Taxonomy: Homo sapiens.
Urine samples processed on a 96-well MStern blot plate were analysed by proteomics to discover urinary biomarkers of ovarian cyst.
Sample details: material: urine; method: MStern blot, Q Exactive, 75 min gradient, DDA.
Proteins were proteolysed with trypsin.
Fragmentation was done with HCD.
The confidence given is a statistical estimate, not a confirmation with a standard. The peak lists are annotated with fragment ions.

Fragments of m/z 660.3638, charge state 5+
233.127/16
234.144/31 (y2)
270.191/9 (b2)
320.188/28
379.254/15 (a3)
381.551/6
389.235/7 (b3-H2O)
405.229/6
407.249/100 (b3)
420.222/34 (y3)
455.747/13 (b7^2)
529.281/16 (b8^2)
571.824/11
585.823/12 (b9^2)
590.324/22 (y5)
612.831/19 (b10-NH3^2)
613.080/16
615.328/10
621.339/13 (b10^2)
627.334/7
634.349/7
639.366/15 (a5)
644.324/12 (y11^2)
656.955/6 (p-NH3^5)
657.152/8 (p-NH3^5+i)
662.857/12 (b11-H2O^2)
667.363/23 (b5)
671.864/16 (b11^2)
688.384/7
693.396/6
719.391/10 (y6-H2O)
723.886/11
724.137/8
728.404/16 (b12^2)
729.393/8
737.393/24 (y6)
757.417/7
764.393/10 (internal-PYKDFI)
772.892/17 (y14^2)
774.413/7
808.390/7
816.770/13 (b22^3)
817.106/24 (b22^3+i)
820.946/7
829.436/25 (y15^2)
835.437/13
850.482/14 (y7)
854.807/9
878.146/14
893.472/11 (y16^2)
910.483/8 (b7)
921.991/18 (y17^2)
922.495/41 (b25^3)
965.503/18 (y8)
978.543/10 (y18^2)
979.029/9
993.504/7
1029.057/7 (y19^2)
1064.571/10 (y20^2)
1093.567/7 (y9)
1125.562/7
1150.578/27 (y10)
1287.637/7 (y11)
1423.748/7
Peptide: RLHPYKDFIATLGKLSGLHGQDLFGIWSK, 0.99
PTMs: none
Mass error: +0.1 ppm
Matched intensity: 74%
Protein's organism: Homo sapiens
Measured neutral mass: 3296.783 Da